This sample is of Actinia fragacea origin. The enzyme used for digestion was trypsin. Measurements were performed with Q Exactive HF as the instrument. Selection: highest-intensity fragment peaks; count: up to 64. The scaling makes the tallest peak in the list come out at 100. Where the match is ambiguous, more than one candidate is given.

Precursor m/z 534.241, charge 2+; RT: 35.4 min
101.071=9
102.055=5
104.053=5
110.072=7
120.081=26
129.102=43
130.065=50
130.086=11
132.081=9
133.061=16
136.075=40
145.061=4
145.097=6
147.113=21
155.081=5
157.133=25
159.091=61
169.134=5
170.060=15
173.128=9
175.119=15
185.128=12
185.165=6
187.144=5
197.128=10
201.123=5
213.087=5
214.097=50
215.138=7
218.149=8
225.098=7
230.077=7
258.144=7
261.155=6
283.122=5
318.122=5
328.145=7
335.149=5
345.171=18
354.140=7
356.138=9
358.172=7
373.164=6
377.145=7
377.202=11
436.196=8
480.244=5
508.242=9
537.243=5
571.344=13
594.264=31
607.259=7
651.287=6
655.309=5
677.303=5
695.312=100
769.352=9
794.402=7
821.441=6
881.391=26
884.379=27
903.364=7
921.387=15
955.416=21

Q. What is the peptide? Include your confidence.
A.
  WWTGTTC[+57.0215]R (99%)

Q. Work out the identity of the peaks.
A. 159.091 (W immonium), 175.119 (y1), 318.122 (y2-NH3), 335.149 (y2), 345.171 (a2), 373.164 (b2), 436.196 (y3), 537.243 (y4), 594.264 (y5), 677.303 (y6-H2O), 695.312 (y6), 881.391 (y7)

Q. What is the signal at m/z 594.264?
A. m/z: 594.264 | Ion: y5 | Description: the last 5 residues (GTTCR), charge 1+

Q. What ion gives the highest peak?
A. m/z 695.312, ion y6, the last 6 residues (TGTTCR), charge 1+.